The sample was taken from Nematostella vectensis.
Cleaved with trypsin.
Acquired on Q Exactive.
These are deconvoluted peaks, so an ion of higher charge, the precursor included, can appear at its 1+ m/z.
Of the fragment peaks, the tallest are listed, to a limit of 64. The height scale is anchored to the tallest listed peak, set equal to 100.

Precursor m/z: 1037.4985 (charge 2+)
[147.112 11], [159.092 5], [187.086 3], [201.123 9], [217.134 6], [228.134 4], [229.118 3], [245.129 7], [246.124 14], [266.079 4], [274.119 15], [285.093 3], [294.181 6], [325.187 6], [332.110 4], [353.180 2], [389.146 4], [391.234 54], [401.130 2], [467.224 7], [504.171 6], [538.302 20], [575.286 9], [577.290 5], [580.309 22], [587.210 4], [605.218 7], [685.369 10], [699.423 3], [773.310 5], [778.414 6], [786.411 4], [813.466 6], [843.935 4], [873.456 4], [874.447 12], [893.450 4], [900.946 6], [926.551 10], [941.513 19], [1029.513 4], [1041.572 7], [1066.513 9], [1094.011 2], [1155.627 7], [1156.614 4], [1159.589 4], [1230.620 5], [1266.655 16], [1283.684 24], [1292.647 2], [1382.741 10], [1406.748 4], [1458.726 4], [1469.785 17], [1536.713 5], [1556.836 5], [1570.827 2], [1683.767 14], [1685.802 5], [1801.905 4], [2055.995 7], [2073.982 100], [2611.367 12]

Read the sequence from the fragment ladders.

Precursor (2+) at m/z 1037.4985: neutral mass 2072.982 Da.

For the y series, read from the C-terminus and start from water plus a proton (19.018):
y1 147.112: +128.094 = K
y2 294.181: +147.069 = F
y3 391.234: +97.053 = P
y4 538.302: +147.068 = F
y5 685.369: +147.067 = F
y6 813.466: +128.097 = K
y7 926.551: +113.085 = L/I
y8 1041.572: +115.021 = D
y9 1155.627: +114.055 = N
y10 1283.684: +128.057 = Q
y11 1382.741: +99.057 = V
y12 1469.785: +87.044 = S
y13 1570.827: +101.042 = T
Spacing between the final y ion and MH+: 503.16 = a stretch of undetermined residues

From a start of one proton (1.007), the b ions read from the N-terminal end:
b2 274.119: +273.112 = a gap (could be C(+57.02) + L/I, or S + W, in either order)
b3 389.146: +115.027 = D
b4 504.171: +115.025 = D
b5 605.218: +101.047 = T
b ion 1536.713: +931.495 = a stretch of undetermined residues
b ion 1683.767: +147.054 = F
What remains between the final b ion and the whole peptide (MH+, less water)? 372.21 = a stretch of undetermined residues

The steps fix [273.112]DDTSVQNDLKFFPFK, where a mass stands for residues that they leave open. Leu and Ile weigh the same, so both are written L.

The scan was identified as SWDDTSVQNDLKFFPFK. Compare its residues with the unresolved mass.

The gap of 273.112 is SW, calculated 273.111.
Its calculated mass is 2072.984 Da, and the precursor gives 2072.982.

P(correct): 0.99
Peak annotations: y_1 at 147.112, W immonium at 159.092, internal-DL-CO at 201.123, internal-FP-CO at 217.134, internal-VQ at 228.134, internal-DL at 229.118, internal-FP at 245.129, a_2 at 246.124, b_2 at 274.119, y_2 at 294.181, internal-DDT at 332.110, b_3 at 389.146, y_3 at 391.234, b_4 at 504.171, y_4 at 538.302, b_5-H2O at 587.210, b_5 at 605.218, y_5 at 685.369, b_7-H2O at 773.310, y_6 at 813.466, y_15^2 at 900.946, y_7 at 926.551, y_8 at 1041.572, y_9 at 1155.627, y_10-NH3 at 1266.655, y_10 at 1283.684, y_11 at 1382.741, y_12 at 1469.785, b_13 at 1536.713, y_13 at 1570.827, b_14 at 1683.767, precursor at 2073.982